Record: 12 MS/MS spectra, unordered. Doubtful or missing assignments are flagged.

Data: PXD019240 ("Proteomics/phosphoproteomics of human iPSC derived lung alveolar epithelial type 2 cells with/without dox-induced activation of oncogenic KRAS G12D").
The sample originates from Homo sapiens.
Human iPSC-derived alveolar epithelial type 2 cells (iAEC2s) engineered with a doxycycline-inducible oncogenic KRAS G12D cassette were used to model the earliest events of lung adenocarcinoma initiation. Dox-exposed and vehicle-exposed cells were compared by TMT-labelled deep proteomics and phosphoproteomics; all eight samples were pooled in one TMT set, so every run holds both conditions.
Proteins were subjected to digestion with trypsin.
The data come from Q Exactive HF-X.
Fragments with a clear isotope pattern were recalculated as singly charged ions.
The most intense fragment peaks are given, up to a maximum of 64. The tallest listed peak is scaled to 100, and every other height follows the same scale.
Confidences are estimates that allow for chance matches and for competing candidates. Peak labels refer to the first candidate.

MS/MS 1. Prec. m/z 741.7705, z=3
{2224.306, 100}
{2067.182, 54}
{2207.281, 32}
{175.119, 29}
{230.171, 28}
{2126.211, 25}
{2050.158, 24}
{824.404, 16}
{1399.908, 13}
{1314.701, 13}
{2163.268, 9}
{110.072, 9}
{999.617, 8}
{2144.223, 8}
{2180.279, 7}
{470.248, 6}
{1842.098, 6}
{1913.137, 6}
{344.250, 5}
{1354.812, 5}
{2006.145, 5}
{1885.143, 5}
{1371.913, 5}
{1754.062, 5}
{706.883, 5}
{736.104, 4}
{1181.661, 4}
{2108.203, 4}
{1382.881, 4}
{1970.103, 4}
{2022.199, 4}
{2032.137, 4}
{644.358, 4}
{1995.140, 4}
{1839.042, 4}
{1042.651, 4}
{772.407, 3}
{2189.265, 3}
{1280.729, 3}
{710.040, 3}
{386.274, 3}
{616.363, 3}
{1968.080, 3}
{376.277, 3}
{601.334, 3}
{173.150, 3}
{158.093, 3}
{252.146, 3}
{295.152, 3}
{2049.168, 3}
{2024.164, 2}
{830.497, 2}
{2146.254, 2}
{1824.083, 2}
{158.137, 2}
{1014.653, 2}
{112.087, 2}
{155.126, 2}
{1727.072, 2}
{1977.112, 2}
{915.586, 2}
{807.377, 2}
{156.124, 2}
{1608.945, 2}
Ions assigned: [(110.072, "H immonium"), (112.087, "R-NH3 immonium"), (158.093, "y1-NH3"), (175.119, "y1"), (230.171, "intact tag"), (295.152, "y2-NH3"), (386.274, "b1"), (470.248, "y4"), (616.363, "b3"), (736.104, "p-NH3+++"), (807.377, "y7-NH3"), (824.404, "y7"), (830.497, "b5"), (1014.653, "a7"), (1042.651, "b7"), (1181.661, "y8"), (1280.729, "y9"), (1371.913, "a8"), (1382.881, "b8-NH3"), (1399.908, "b8"), (1754.062, "b11"), (1824.083, "b12-NH3")]
Proposed sequence: [TMT6plex]-RTEITIVK[TMT6plex]PQESAHR, very strong, 99%
Share of listed intensity explained: 28%
Bonds covered: 8 of 14
Neutral mass: 2222.290 Da
Stretches of unproven order: T2-E3, I4-T5, P9-E11, S12-H14

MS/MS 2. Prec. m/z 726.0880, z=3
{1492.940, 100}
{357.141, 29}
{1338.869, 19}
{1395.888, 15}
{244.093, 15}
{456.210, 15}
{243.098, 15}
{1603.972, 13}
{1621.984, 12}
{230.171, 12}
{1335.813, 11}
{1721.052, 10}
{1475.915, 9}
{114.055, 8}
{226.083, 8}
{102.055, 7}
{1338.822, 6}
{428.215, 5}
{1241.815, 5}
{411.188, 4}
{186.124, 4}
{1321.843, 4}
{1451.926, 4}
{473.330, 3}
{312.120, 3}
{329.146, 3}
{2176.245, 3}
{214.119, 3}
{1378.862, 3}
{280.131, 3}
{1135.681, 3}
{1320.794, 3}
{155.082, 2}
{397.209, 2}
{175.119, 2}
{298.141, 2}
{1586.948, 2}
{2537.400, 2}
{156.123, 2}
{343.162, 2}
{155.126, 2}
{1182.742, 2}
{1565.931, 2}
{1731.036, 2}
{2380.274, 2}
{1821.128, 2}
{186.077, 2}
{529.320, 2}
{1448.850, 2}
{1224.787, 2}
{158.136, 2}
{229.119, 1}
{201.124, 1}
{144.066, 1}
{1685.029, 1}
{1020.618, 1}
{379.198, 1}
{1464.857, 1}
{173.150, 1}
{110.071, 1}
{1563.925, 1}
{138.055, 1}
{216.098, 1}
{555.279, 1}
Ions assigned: [(102.055, "E immonium"), (114.055, "b1"), (155.082, "internal PG"), (186.124, "internal NV-CO"), (201.124, "internal VE-CO"), (214.119, "internal NV"), (216.098, "internal EN-CO"), (226.083, "internal EN-H2O"), (229.119, "internal VE"), (230.171, "intact tag"), (243.098, "b2"), (244.093, "internal EN"), (329.146, "a3"), (343.162, "internal ENV"), (357.141, "b3"), (428.215, "a4"), (456.210, "b4"), (473.330, "y2"), (555.279, "b5"), (1224.787, "y7-NH3"), (1241.815, "y7"), (1321.843, "y8-NH3"), (1338.869, "y8"), (1378.862, "y9-NH3"), (1395.888, "y9"), (1475.915, "y10-NH3"), (1492.940, "y10"), (1603.972, "y11-H2O"), (1621.984, "y11"), (1721.052, "y12"), (2176.245, "p")]
Proposed sequence: [Acetyl]-AENVVEPGPPSAK[TMT6plex]RPK[TMT6plex], very strong, 99%
Share of listed intensity explained: 81%
Bonds covered: 10 of 15
Neutral mass: 2175.242 Da
Stretches of unproven order: P10-R14, P15-K16

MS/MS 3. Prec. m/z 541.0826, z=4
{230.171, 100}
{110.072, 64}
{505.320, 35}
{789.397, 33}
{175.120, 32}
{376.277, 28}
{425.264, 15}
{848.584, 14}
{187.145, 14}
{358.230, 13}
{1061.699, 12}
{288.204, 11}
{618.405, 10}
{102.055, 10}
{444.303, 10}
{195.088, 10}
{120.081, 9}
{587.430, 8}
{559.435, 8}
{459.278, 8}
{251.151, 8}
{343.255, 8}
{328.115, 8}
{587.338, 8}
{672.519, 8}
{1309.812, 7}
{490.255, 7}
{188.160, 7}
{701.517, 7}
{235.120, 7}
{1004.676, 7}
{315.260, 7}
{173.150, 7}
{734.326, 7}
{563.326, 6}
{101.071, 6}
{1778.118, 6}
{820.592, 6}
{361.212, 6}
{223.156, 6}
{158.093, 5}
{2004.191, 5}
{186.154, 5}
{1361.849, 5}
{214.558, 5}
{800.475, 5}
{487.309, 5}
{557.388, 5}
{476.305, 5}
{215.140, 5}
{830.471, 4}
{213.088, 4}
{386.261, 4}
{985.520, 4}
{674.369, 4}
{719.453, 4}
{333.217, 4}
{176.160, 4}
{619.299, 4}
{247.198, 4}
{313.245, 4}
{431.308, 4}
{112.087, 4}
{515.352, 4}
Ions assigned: [(101.071, "Q immonium"), (112.087, "R-NH3 immonium"), (158.093, "y1-NH3"), (175.120, "y1"), (230.171, "intact tag"), (315.260, "a1"), (343.255, "b1"), (444.303, "b2"), (515.352, "y2-NH3"), (557.388, "b3"), (800.475, "b5"), (1361.849, "y7")]
Proposed sequence: [TMT6plex]-ITLQDK[TMT6plex]QNMVK[TMT6plex]R, strong, 90%
Share of listed intensity explained: 28%
Bonds covered: 5 of 11
Neutral mass: 2160.301 Da
Stretches of unproven order: Q4-D5, K6-K11

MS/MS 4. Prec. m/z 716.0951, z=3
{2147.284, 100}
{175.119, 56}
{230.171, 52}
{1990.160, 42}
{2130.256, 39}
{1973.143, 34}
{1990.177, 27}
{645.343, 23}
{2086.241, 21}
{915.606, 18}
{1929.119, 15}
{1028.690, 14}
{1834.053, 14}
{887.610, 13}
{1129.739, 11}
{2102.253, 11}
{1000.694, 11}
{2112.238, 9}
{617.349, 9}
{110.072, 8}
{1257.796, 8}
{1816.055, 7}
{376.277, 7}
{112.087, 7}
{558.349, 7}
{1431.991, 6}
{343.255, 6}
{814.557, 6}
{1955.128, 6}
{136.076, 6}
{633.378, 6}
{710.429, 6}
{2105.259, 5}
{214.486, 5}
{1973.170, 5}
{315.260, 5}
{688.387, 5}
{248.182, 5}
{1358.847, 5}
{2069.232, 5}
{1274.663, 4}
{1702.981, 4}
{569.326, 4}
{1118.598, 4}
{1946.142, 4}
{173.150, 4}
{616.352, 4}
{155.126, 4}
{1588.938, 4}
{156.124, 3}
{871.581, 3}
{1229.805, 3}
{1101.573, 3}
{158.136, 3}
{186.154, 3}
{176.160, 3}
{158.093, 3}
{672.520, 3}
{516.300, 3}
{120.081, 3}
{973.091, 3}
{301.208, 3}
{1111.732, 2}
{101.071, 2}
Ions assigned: [(101.071, "Q immonium"), (112.087, "R-NH3 immonium"), (158.093, "y1-NH3"), (175.119, "y1"), (230.171, "intact tag"), (315.260, "a1"), (343.255, "b1"), (558.349, "y4"), (672.520, "a2"), (710.429, "p-NH3+++"), (814.557, "b3"), (887.610, "a4"), (915.606, "b4"), (1000.694, "a5"), (1028.690, "b5"), (1101.573, "y9-NH3"), (1111.732, "b6-H2O"), (1118.598, "y9"), (1129.739, "b6"), (1229.805, "a7"), (1257.796, "b7"), (1358.847, "b8"), (1588.938, "b10"), (1702.981, "b11"), (1816.055, "b12"), (1955.128, "b13-NH3")]
Proposed sequence: [TMT6plex]-LK[TMT6plex]NTLTQTTENLRR, very strong, 99%
Share of listed intensity explained: 37%
Bonds covered: 11 of 13
Neutral mass: 2145.263 Da
Stretches of unproven order: K2-N3, T9-E10

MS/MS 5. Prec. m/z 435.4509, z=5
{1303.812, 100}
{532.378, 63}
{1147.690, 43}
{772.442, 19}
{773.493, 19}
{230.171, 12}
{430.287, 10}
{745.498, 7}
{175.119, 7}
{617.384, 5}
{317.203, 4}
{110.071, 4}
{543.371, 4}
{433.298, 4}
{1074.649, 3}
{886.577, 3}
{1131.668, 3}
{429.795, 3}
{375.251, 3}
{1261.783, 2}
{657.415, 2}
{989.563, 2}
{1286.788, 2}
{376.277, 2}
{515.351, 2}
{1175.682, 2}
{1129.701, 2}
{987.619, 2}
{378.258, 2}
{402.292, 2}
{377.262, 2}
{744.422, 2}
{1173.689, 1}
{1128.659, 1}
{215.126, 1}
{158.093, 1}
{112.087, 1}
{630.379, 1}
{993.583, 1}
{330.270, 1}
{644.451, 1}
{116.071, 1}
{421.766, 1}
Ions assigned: [(110.071, "H immonium"), (230.171, "intact tag"), (376.277, "y1"), (433.298, "y2"), (617.384, "y4"), (644.451, "b2"), (745.498, "a3"), (773.493, "b3"), (886.577, "b4"), (987.619, "b5"), (1173.689, "b7")]
Proposed sequence: [TMT6plex]-K[TMT6plex]GEITGEVHM[Oxidation]PSGK[TMT6plex], strong, 90%
Share of listed intensity explained: 17%
Bonds covered: 8 of 13
Neutral mass: 2172.218 Da
Stretches of unproven order: K1-G2, G6-E7, V8-M10, P11-S12

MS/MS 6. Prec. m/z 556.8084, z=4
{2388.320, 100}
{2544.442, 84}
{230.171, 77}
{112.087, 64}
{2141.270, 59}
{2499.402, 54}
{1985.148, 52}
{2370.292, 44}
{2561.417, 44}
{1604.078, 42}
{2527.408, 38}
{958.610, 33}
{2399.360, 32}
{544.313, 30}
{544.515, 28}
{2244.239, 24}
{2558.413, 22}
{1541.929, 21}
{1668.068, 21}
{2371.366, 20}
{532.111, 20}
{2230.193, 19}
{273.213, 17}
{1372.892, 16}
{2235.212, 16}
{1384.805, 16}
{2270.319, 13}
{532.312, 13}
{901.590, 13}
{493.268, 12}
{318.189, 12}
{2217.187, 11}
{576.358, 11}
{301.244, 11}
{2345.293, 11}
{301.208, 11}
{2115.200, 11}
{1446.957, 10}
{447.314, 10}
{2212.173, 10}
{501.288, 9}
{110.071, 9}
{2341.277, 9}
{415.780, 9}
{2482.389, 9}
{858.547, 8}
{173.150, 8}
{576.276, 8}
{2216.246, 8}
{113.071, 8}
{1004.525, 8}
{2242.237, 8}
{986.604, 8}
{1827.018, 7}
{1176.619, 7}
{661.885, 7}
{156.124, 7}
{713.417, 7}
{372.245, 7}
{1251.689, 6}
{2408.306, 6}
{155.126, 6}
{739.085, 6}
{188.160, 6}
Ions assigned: [(110.071, "H immonium"), (230.171, "intact tag"), (447.314, "y2"), (576.358, "y3"), (713.417, "y4"), (1251.689, "b8-CH4SO")]
Proposed sequence: [TMT6plex]-SM[Oxidation]NHGK[TMT6plex]EGVPHEAK[TMT6plex], weak, 60%; other, weak, 40%
Neutral mass: 2223.204 Da

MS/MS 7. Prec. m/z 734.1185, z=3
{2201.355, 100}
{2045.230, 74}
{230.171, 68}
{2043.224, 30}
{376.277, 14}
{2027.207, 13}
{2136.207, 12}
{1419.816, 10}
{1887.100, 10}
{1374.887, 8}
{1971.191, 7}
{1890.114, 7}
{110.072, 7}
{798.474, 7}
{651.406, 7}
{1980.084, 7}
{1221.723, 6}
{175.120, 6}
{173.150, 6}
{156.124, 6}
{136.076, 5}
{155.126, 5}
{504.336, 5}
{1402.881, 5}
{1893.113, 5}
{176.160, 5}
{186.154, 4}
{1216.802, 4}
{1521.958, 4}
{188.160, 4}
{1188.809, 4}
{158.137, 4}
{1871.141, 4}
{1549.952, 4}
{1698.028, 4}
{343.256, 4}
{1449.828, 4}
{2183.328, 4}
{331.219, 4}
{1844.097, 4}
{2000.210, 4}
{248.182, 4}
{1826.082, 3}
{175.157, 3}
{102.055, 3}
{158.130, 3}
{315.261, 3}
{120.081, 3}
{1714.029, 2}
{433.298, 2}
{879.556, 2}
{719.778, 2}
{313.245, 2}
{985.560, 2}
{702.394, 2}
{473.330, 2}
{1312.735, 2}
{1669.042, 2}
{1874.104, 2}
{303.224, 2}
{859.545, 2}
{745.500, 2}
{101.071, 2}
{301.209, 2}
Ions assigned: [(101.071, "Q immonium"), (120.081, "F immonium"), (230.171, "intact tag"), (303.224, "a1"), (331.219, "b1"), (376.277, "y1"), (504.336, "y2"), (651.406, "y3"), (745.500, "b3"), (798.474, "y4"), (859.545, "b4"), (1188.809, "a5"), (1216.802, "b5"), (1374.887, "a6"), (1402.881, "b6"), (1521.958, "a7"), (1549.952, "b7")]
Proposed sequence: [TMT6plex]-TGK[TMT6plex]NK[TMT6plex]WFFQK[TMT6plex], strong, 90%
Share of listed intensity explained: 26%
Bonds covered: 8 of 9
Neutral mass: 2199.334 Da
Stretches of unproven order: G2-K3

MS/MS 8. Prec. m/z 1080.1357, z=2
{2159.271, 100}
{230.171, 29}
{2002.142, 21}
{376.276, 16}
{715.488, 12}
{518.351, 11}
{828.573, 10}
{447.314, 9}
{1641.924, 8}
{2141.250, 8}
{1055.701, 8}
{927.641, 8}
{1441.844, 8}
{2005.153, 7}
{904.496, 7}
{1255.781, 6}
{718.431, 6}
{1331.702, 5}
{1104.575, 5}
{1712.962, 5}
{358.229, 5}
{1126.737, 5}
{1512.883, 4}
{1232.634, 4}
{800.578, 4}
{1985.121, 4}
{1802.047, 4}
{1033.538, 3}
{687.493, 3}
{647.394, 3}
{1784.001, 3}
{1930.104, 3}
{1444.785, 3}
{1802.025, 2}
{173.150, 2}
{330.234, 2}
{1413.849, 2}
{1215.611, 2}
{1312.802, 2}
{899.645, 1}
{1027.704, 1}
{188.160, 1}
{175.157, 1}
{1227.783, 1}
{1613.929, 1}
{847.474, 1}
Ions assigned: [(230.171, "intact tag"), (330.234, "a1"), (358.229, "b1"), (376.276, "y1"), (447.314, "y2"), (518.351, "y3"), (647.394, "y4"), (687.493, "a2"), (715.488, "b2"), (718.431, "y5"), (800.578, "a3"), (828.573, "b3"), (847.474, "y6"), (899.645, "a4"), (904.496, "y7"), (927.641, "b4"), (1027.704, "a5"), (1033.538, "y8"), (1055.701, "b5"), (1104.575, "y9"), (1126.737, "b6"), (1215.611, "y10-NH3"), (1227.783, "a7"), (1232.634, "y10"), (1255.781, "b7"), (1312.802, "b8"), (1331.702, "y11"), (1413.849, "a9"), (1441.844, "b9"), (1444.785, "y12"), (1512.883, "b10"), (1613.929, "a11"), (1641.924, "b11"), (1712.962, "b12"), (1784.001, "b13"), (1802.047, "y13"), (2159.271, "p")]
Proposed sequence: [TMT6plex]-QK[TMT6plex]IVQAEGEAEAAK[TMT6plex], very strong, 99%
Share of listed intensity explained: 86%
Bonds covered: 13 of 13
Neutral mass: 2158.257 Da
Stretches of unproven order: none

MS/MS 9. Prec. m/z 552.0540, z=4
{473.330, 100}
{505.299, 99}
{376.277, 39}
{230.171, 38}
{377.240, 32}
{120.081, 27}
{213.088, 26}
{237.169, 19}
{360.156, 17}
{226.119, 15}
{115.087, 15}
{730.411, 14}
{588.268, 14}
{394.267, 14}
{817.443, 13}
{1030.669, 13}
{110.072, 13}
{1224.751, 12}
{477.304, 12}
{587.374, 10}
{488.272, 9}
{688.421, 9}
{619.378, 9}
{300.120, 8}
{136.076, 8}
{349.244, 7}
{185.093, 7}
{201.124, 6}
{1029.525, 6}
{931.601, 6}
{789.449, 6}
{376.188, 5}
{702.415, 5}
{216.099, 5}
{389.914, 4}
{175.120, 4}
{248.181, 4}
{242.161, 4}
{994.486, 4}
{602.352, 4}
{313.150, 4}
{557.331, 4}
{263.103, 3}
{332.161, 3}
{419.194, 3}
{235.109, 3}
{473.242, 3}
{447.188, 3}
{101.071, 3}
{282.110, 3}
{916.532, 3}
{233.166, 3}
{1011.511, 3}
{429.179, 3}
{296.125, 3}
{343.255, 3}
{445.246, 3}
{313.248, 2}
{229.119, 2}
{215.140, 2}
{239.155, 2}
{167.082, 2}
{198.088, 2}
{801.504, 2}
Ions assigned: [(101.071, "Q immonium"), (120.081, "F immonium"), (167.082, "internal SP-H2O"), (185.093, "internal SP"), (198.088, "internal QS-H2O"), (201.124, "internal LD-CO"), (213.088, "internal PD"), (215.140, "internal IT"), (216.099, "internal QS"), (226.119, "internal QP"), (229.119, "internal LD"), (230.171, "intact tag"), (235.109, "internal DF-CO"), (237.169, "y2++"), (263.103, "internal DF"), (282.110, "internal SPD-H2O"), (300.120, "internal SPD"), (313.150, "internal PQS"), (349.244, "a1"), (360.156, "internal PDF"), (376.188, "internal DFL"), (376.277, "y1"), (377.240, "b1"), (447.188, "internal SPDF"), (473.242, "internal PDFL"), (473.330, "y2"), (477.304, "a2"), (488.272, "b2-NH3"), (505.299, "b2"), (587.374, "y3"), (588.268, "internal PDFLD"), (602.352, "b3"), (688.421, "y4"), (702.415, "a4"), (730.411, "b4"), (789.449, "a5"), (801.504, "y5"), (817.443, "b5"), (916.532, "y6"), (1011.511, "b7-H2O"), (1029.525, "b7")]
Proposed sequence: [TMT6plex]-FQPQSPDFLDITNPK[TMT6plex], very strong, 99%
Share of listed intensity explained: 81%
Bonds covered: 12 of 14
Neutral mass: 2204.187 Da
Stretches of unproven order: P6-D7, F8-L9

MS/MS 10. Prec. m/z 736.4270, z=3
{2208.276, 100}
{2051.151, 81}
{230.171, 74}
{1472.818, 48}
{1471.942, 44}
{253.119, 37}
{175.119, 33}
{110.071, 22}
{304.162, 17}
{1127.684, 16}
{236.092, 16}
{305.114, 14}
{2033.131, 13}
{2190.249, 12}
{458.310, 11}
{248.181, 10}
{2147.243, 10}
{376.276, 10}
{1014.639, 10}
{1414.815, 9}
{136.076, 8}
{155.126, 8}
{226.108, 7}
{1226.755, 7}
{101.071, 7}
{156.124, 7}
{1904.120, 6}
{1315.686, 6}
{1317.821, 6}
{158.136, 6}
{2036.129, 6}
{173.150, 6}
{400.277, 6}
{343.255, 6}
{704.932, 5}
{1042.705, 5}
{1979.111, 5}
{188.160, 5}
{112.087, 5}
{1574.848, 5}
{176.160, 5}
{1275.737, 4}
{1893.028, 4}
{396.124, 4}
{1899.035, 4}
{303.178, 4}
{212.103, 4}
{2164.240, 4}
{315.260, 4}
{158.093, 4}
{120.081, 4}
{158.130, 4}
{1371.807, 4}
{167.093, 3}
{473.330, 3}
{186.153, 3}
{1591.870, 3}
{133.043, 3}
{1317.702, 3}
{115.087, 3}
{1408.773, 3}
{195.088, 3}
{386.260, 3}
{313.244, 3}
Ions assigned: [(112.087, "R-NH3 immonium"), (158.093, "y1-NH3"), (175.119, "y1"), (230.171, "intact tag"), (304.162, "y2"), (315.260, "a1"), (343.255, "b1"), (1904.120, "b10")]
Proposed sequence: [TMT6plex]-LK[TMT6plex]ENMEK[TMT6plex]LTEER, strong, 90%
Share of listed intensity explained: 19%
Bonds covered: 3 of 11
Neutral mass: 2206.259 Da
Stretches of unproven order: K2-E10

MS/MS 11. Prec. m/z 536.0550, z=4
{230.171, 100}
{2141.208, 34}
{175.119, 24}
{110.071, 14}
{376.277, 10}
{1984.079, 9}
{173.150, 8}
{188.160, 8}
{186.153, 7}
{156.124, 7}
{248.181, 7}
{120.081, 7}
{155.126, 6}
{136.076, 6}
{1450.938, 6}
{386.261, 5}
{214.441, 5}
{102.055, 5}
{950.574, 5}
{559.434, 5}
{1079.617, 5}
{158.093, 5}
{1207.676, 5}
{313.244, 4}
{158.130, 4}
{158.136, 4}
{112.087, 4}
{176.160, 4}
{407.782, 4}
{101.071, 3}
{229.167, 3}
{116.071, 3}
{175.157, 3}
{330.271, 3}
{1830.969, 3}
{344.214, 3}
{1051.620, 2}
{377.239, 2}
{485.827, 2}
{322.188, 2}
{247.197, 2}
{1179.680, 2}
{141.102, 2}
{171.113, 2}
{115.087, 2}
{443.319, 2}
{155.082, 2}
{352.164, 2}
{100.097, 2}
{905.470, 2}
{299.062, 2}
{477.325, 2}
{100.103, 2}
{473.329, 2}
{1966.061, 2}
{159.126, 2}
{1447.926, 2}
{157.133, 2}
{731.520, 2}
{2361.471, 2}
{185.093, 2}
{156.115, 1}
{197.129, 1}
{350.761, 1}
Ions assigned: [(101.071, "Q immonium"), (102.055, "E immonium"), (112.087, "R-NH3 immonium"), (120.081, "F immonium"), (158.093, "y1-NH3"), (175.119, "y1"), (230.171, "intact tag"), (377.239, "b1"), (950.574, "b4"), (1051.620, "a5"), (1079.617, "b5"), (1179.680, "a6"), (1207.676, "b6"), (2141.208, "p")]
Proposed sequence: [TMT6plex]-FK[TMT6plex]SEEQAMK[TMT6plex]AER, strong, 90%
Share of listed intensity explained: 52%
Bonds covered: 5 of 11
Neutral mass: 2140.191 Da
Stretches of unproven order: K2-E4, A7-E11

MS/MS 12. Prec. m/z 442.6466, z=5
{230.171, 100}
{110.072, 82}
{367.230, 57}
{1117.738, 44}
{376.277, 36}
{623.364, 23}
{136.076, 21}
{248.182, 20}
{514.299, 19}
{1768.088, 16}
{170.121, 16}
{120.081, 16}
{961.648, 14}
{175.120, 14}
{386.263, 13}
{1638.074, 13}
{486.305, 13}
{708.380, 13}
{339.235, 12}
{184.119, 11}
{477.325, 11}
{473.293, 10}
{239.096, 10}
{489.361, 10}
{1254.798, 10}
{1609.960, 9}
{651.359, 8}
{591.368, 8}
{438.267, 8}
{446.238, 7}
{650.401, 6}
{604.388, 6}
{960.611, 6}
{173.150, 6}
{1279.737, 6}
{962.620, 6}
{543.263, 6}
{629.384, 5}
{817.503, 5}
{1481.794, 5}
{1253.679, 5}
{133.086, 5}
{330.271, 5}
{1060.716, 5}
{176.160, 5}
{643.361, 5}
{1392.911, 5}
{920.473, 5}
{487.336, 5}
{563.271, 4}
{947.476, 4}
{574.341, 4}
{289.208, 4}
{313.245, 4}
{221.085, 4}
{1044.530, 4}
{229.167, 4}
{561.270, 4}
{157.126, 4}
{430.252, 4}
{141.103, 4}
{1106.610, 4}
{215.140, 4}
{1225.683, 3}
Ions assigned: [(110.072, "H immonium"), (120.081, "F immonium"), (184.119, "b1++"), (230.171, "intact tag"), (339.235, "a1"), (367.230, "b1"), (376.277, "y1"), (438.267, "b2"), (477.325, "y2"), (574.341, "y3-NH3"), (591.368, "y3"), (1106.610, "b8"), (1225.683, "a9"), (1253.679, "b9"), (1481.794, "b11")]
Proposed sequence: [TMT6plex]-HAPNGRPFFIDHNTK[TMT6plex], very strong, 99%
Share of listed intensity explained: 45%
Bonds covered: 8 of 14
Neutral mass: 2208.197 Da
Stretches of unproven order: P3-F8, I10-D11